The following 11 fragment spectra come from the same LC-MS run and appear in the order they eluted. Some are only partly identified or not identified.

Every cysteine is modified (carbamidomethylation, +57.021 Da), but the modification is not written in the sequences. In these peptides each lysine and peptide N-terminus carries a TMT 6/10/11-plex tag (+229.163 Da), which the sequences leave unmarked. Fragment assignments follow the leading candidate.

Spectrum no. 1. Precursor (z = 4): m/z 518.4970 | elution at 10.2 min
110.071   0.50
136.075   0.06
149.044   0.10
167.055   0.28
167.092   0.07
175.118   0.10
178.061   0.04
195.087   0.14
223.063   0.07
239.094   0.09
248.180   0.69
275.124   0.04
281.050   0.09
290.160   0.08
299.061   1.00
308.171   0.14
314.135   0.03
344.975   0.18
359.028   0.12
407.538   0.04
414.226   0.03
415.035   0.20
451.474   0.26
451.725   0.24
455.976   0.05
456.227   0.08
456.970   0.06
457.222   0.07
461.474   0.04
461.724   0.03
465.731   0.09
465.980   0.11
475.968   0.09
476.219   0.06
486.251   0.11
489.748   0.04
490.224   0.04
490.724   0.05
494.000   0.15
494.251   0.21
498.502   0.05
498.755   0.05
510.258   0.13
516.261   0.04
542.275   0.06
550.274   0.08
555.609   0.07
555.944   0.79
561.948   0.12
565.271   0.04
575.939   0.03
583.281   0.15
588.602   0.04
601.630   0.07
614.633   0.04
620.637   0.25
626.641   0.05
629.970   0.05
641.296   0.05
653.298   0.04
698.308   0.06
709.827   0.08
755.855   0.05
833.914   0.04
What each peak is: -
Rank 1: unidentified
Observed mass: 2069.959 Da

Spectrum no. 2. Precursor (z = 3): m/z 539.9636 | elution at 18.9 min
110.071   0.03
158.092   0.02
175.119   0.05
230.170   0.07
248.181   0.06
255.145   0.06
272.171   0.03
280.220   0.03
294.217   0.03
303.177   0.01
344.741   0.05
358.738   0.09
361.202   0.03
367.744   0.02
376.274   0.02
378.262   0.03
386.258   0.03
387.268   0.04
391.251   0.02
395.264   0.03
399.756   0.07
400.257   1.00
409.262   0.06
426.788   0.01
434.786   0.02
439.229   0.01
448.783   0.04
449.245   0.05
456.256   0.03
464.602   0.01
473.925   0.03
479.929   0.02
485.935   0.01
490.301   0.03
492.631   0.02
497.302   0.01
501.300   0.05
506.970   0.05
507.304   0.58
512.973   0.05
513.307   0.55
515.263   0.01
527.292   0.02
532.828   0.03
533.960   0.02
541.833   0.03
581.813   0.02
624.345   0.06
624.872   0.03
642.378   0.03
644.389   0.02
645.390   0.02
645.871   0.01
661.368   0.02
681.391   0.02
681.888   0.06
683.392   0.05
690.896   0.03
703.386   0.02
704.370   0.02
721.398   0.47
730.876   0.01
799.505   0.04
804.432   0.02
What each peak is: -
Rank 1: none found
Observed mass: 1616.869 Da

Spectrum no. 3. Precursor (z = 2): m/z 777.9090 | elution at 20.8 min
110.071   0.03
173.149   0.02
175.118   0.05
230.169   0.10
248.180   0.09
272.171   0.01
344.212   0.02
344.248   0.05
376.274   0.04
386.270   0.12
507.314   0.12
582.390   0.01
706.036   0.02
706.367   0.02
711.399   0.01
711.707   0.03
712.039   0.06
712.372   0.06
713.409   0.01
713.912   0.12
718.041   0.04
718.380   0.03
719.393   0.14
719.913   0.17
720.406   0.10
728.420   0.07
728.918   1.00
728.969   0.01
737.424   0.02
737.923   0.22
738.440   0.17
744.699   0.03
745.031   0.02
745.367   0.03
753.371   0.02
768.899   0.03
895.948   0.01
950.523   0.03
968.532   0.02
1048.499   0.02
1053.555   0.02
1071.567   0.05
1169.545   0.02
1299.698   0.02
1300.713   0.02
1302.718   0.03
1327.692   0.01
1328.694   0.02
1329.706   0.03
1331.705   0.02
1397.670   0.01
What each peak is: {"376.27": "y_1+ +K", "507.31": "y_2+ +M", "719.39": "y_4+ +PD", "1169.55": "y_8+", "386.27": "b_1+ +R", "582.39": "b_3+ +PV", "1048.50": "b_7+", "1071.57": "y_8-H3PO4+", "738.44": "b_5-H3PO4+", "950.52": "b_7-H3PO4+", "728.92": "precursor-H3PO4++", "768.90": "precursor-H2O++", "230.17": "whole tag"}
Rank 1: RPVSS(+79.97)PDMK (85%); alternatively RPVS(+79.97)SPDMK (15%)
The site of the modification is ambiguous.
Precursor error: -0.5 ppm; Bonds covered: 5 of 8; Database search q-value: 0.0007; Observed mass: 1553.803 Da

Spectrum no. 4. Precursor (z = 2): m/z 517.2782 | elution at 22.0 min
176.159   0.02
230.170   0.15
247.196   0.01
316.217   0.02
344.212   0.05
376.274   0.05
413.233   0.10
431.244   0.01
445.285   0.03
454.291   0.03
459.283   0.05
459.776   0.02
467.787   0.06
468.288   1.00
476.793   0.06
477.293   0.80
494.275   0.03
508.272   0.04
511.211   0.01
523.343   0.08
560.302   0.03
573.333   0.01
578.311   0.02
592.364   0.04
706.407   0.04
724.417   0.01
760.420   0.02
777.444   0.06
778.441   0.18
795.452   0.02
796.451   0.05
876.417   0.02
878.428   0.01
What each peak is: -
Rank 1: no reliable match
Observed mass: 1032.542 Da

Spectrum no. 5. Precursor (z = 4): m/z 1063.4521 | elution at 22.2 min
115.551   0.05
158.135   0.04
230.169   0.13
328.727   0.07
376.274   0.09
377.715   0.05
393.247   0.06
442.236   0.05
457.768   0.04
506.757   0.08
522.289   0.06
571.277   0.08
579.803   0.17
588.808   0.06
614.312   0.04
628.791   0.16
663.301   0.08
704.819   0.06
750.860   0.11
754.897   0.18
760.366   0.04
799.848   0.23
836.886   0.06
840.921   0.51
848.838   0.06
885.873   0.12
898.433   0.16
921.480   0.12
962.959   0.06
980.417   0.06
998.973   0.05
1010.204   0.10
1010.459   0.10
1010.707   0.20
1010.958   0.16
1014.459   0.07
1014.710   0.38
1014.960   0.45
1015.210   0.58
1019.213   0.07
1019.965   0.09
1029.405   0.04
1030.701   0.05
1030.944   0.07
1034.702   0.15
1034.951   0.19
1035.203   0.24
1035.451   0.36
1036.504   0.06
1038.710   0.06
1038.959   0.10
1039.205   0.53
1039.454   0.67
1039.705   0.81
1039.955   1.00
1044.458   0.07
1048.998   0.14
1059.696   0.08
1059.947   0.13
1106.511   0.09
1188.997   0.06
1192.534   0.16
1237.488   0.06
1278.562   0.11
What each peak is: {"376.27": "y_1+ +K", "921.48": "y_6+", "1036.50": "y_7+ +D", "754.90": "y_9++ +KD", "840.92": "y_11++ +GD", "377.72": "b_2++ +KS(+79.97)", "442.24": "b_3++ +E", "506.76": "b_4++ +E", "571.28": "b_5++ +E", "628.79": "b_6++ +D", "848.84": "b_10++", "328.73": "b_2-H3PO4++", "393.25": "b_3-H3PO4++", "457.77": "b_4-H3PO4++", "522.29": "b_5-H3PO4++", "579.80": "b_6-H3PO4++", "663.30": "b_7-H3PO4++", "799.85": "b_10-H3PO4++", "885.87": "b_12-H3PO4++", "1029.41": "b_15-H3PO4++", "1038.96": "precursor-H3PO4++++", "230.17": "whole tag"}
Rank 1: KS(+79.97)EEEDS(+79.97)TGDGDGDDTAENGDKDDNTSNEK (85%); alternatively KS(+79.97)EEEDST(+79.97)GDGDGDDTAENGDKDDNTSNEK (5%)
The site of the modification is ambiguous.
Precursor error: -4.7 ppm; Bonds covered: 11 of 29; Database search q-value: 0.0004; Observed mass: 4249.779 Da

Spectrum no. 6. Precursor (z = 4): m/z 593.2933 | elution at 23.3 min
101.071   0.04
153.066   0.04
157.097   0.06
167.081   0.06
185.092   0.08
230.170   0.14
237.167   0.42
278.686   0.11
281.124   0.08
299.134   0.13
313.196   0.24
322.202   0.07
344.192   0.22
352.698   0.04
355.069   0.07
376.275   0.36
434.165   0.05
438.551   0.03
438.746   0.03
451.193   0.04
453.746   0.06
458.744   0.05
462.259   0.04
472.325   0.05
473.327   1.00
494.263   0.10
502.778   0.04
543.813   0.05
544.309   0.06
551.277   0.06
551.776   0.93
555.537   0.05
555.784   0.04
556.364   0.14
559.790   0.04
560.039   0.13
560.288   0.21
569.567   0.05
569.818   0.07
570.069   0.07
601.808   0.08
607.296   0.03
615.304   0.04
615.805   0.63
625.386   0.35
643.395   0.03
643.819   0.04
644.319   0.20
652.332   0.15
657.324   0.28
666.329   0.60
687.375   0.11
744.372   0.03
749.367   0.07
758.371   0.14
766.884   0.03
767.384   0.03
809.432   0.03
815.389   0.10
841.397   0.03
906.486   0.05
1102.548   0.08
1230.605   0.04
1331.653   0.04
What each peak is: {"376.28": "y_1+ +K", "473.33": "y_2+ +P", "237.17": "y_2++", "687.38": "b_3+ +RWD", "344.19": "b_3++", "458.74": "b_5++ +QT", "494.26": "b_6++ +A", "1102.55": "b_7+ +D", "551.78": "b_7++", "1230.61": "b_8+ +Q", "615.81": "b_8++", "1331.65": "b_9+ +T", "666.33": "b_9++", "758.37": "b_11++ +PS", "815.39": "b_12++ +N", "556.36": "y_3-H3PO4+", "278.69": "y_3-H3PO4++", "643.40": "y_4-H3PO4+", "322.20": "y_4-H3PO4++", "607.30": "b_8-NH3++", "657.32": "b_9-H2O++", "749.37": "b_11-H2O++", "157.10": "int PS-CO", "167.08": "int PS-H2O", "185.09": "int PS", "281.12": "int PSN-H2O", "299.13": "int PSN", "101.07": "imm Q", "230.17": "whole tag"}
Rank 1: RWDQTADQTPSNST(+79.97)PK (99%)
Precursor error: +0.9 ppm; Bonds covered: 10 of 15; Observed mass: 2369.144 Da

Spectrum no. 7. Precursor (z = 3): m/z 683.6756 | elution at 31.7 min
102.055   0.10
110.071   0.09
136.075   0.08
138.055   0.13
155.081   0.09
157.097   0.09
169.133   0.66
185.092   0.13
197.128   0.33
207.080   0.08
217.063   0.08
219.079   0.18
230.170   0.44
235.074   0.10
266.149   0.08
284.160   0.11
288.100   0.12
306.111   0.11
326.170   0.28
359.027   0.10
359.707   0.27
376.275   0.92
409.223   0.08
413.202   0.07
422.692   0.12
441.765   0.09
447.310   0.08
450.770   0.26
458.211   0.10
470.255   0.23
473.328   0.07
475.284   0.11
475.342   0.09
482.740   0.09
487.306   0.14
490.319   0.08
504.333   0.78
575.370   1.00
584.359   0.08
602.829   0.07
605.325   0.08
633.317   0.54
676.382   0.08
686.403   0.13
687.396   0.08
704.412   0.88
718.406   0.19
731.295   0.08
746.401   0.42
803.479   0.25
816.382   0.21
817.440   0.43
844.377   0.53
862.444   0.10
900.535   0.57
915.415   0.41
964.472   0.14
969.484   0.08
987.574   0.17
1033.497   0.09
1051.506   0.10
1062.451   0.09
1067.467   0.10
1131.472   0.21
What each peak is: {"376.28": "y_1+ +K", "504.33": "y_2+ +Q", "575.37": "y_3+ +A", "704.41": "y_4+ +E", "803.48": "y_5+ +V", "900.54": "y_6+ +P", "450.77": "y_6++", "731.30": "b_4+", "844.38": "b_5+ +I", "915.42": "b_6+ +A", "1062.45": "b_7+ +M(+15.99)", "487.31": "y_2-NH3+", "686.40": "y_4-H2O+", "441.77": "y_6-H2O++", "816.38": "y_12-NH3++", "470.26": "b_3-H3PO4+", "633.32": "b_4-H3PO4+", "746.40": "b_5-H3PO4+", "817.44": "b_6-H3PO4+", "964.47": "b_7-H3PO4+", "1051.51": "b_8-H3PO4+", "1131.47": "b_8-H2O+", "157.10": "int SP-CO", "169.13": "int PV-CO", "185.09": "int SP", "197.13": "int PV", "207.08": "int M(+15.99)S-CO", "217.06": "int M(+15.99)S-H2O", "219.08": "int AM(+15.99)", "235.07": "int M(+15.99)S", "266.15": "int SPV-H2O", "284.16": "int SPV", "288.10": "int AM(+15.99)S-H2O", "306.11": "int AM(+15.99)S", "326.17": "int PVE", "413.20": "int SPVE", "102.06": "imm E", "136.08": "imm Y", "230.17": "whole tag"}
Rank 1: NGS(+79.97)YIAM(+15.99)SPVEAQK (99%)
Precursor error: -0.3 ppm; Bonds covered: 10 of 13; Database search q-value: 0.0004; Observed mass: 2048.005 Da

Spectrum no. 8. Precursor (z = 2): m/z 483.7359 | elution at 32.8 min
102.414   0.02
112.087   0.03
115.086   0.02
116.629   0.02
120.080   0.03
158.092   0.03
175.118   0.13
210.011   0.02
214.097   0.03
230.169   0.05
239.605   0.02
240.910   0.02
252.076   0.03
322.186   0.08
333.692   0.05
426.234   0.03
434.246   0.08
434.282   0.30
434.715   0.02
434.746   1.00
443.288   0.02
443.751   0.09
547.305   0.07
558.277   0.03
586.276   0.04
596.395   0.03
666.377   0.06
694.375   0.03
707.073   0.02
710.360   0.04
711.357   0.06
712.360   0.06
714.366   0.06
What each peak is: -
Rank 1: none found
Observed mass: 965.457 Da

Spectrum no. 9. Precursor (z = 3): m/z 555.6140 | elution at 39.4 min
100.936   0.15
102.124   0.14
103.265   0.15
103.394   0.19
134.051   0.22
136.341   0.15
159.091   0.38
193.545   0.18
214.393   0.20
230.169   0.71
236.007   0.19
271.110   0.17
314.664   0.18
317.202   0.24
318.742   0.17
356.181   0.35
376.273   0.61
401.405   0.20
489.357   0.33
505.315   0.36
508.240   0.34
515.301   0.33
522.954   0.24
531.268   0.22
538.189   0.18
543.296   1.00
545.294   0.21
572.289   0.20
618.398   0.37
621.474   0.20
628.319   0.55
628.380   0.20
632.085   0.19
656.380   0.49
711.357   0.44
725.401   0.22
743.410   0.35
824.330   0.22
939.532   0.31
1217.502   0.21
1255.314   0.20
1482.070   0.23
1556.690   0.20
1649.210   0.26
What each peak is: {"531.27": "y_4+", "628.32": "y_5+ +P", "314.66": "y_5++", "317.20": "b_1+ +S", "543.30": "b_3+ +PE", "656.38": "b_4+ +L", "743.41": "b_5+ +S", "711.36": "y_6-H3PO4+", "356.18": "y_6-H3PO4++", "725.40": "b_5-H2O+", "939.53": "b_7-H3PO4+", "515.30": "a_3+", "628.38": "a_4+", "522.95": "precursor-H3PO4+++", "230.17": "whole tag"}
Rank 1: SPELSLT(+79.97)PQMPR (98%)
Precursor error: -0.3 ppm; Bonds covered: 6 of 11; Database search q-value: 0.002; Observed mass: 1663.820 Da

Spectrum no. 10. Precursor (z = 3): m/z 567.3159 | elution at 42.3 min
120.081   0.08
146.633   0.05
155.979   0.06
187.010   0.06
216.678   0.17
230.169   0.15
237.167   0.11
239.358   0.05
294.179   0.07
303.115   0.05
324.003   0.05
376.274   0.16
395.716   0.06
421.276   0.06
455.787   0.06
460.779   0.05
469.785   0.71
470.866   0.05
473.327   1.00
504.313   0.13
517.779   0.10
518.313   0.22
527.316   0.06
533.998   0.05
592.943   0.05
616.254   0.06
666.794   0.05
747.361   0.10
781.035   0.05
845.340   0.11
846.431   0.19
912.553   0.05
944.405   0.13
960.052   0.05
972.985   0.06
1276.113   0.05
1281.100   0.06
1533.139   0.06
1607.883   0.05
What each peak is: -
Rank 1: unknown
Observed mass: 1698.926 Da

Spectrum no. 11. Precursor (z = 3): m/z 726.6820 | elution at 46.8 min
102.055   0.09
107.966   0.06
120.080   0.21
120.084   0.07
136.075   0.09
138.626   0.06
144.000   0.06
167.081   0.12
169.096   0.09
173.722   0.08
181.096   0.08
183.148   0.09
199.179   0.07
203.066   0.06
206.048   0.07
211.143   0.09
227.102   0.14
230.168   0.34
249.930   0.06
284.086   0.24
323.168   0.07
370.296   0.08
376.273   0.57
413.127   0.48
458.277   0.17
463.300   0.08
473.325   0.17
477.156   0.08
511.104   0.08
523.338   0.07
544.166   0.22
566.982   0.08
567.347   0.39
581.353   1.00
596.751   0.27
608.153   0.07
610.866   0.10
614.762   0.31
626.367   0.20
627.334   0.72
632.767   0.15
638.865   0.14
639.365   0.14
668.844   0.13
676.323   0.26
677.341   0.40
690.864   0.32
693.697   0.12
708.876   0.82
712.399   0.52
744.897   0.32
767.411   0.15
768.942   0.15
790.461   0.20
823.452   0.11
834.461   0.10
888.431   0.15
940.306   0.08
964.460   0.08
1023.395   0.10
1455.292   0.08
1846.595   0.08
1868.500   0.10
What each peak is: -
Rank 1: no confident match
Observed mass: 2177.024 Da

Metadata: Material from Danio rerio was analysed. Liver lysis in 8 M urea, trypsin digestion, TMT labelling and pooling, high-pH reverse-phase fractionation into 6 fractions, IMAC phosphopeptide enrichment; nanoLC (EASY-nLC 1000) Q Exactive Plus DDA, HCD. The sample: material: liver; extract: IMAC phosphopeptide enrichment; tmt mix: wild type and elovl6 knockout livers. Enzyme: trypsin. How were the spectra acquired? On Q Exactive Plus, using HCD.